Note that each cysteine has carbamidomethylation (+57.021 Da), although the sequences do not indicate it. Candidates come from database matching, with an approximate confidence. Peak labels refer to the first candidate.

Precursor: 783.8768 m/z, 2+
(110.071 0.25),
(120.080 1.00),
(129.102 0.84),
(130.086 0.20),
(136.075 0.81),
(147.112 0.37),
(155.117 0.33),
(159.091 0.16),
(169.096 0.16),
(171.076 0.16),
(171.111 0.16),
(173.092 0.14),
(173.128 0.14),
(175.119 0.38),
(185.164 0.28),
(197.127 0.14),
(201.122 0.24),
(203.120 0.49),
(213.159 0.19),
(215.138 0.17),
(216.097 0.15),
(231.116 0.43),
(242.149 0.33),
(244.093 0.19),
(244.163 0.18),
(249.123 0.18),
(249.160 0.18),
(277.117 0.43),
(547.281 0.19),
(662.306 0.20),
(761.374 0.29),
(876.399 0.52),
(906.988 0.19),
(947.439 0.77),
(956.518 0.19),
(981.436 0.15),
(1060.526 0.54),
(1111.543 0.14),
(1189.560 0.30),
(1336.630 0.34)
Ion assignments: 120.080 F immonium | 947.439 y(9) | 1060.526 y(10) | 876.399 y(8) | 203.120 a(2) | 231.116 b(2) | 277.117 internal-FE | 175.119 y(1) | 1336.630 y(12) | 1189.560 y(11) | 761.374 y(7) | 662.306 y(6) | 547.281 y(5) | 249.123 internal-FE-CO | 173.092 internal-AT
Leading candidate: VMFELADVDEATAR (confidence 99%)
Modified residues: none | Chemical formula: C67H107N17O24S | Monoisotopic mass: 1565.7396 Da | Precursor mass error: -0.3 ppm | Intensity explained: 50% | Backbone bonds with an ion: 9 of 13 | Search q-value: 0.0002 | Observed mass: 1565.739 Da | Residues whose order the peaks leave open: V1-M2, E10-A13

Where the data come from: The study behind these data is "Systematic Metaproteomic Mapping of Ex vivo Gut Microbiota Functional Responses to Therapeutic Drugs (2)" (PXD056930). Sample conditions: organism: human gut metagenome; material: feces (ex vivo cultured gut microbiota). The digestion used trypsin. Acquisition: HCD on Orbitrap Exploris 480.